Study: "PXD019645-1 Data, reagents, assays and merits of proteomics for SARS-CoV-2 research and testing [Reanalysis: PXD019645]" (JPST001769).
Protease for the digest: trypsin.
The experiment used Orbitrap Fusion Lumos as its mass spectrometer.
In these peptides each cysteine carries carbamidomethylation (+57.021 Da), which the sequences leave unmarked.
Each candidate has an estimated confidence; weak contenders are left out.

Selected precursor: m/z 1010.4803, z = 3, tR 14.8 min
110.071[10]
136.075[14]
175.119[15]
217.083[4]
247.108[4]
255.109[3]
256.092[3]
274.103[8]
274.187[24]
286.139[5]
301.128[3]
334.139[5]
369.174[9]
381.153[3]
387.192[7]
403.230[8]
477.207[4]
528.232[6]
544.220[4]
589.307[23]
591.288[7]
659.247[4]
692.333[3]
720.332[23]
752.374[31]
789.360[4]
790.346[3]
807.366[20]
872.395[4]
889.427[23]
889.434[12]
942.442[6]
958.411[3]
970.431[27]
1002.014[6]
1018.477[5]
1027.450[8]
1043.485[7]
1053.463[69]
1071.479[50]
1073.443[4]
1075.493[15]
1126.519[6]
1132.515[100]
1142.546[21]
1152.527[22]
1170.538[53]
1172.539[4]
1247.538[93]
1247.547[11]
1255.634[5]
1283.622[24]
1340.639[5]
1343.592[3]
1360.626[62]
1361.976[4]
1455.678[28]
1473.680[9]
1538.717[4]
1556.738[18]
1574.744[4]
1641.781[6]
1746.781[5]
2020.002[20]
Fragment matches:
175.119,y1 +R
274.187,y2 +V
403.230,y3 +E
589.307,y4 +W
752.374,y5 +Y
889.434,y6 +H
1018.477,y7 +E
1075.493,y8 +G
1132.515,y9 +G
1247.547,y10 +D
1360.626,y11 +I
1574.744,y13 +TL
1746.781,y15 +GD
591.288,b5
720.332,b6 +E
807.366,b7 +S
970.431,b8 +Y
1071.479,b9 +T
1170.538,b10 +V
1283.622,b11 +L
1340.639,b12 +G
1455.678,b13 +D
1556.738,b14 +T
872.395,y6-17
1343.592,y11-17
255.109,b2-17
789.360,b7-18
790.346,b7-17
477.207,b8-17(2+)
1053.463,b9-18
1152.527,b10-18
1538.717,b14-18
692.333,a6
1043.485,a9
1142.546,a10
1255.634,a11
217.083,internal ES
256.092,internal GDT-18
274.103,internal GDT
286.139,internal LGD
301.128,internal HY
381.153,internal GGEH
110.071,imm H
136.075,imm Y
Interpretation: DRFTAESYTVLGDTLIDGGEHYWEVR
Reliability: 99%
Modified residues: none
Precursor error: -0.4 ppm
Intensity explained: 77%
Bonds covered: 21 of 25
Stretches of unproven order: D1-A5